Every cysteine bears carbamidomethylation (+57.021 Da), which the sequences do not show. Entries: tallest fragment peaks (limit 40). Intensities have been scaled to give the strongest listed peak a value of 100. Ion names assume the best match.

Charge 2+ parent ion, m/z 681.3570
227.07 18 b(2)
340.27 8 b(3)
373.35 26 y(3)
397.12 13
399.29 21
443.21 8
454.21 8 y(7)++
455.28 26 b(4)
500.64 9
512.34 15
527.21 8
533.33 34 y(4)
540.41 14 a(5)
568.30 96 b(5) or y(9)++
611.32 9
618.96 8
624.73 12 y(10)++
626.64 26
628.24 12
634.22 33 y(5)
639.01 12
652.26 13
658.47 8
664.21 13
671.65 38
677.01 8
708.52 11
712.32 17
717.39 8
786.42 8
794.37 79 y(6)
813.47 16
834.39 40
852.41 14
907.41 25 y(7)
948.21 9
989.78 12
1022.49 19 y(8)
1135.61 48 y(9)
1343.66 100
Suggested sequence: LILDICTCPEK - secure, 99%
Mods: only the fixed ones; Formula: C58H100N14O19S2; Theoretical neutral mass: 1360.6731 Da; Error: +19.4 ppm; Backbone bonds with an ion: 8 of 10; Species: Desulfonema magnum; Precursor neutral mass: 1360.699 Da; Residues whose order the peaks leave open: P9-K11

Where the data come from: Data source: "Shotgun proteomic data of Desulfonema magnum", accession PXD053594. The origin of the sample is Desulfonema magnum str. Montpellier. Conditions of this sample: material: cells; medium: butyrate; extract: whole-cell lysate, in-solution tryptic digest (shotgun). The proteins underwent trypsin digestion. Data were collected on Bruker Daltonics amaZon series. Expect fragment mass errors of up to 0.5 m/z.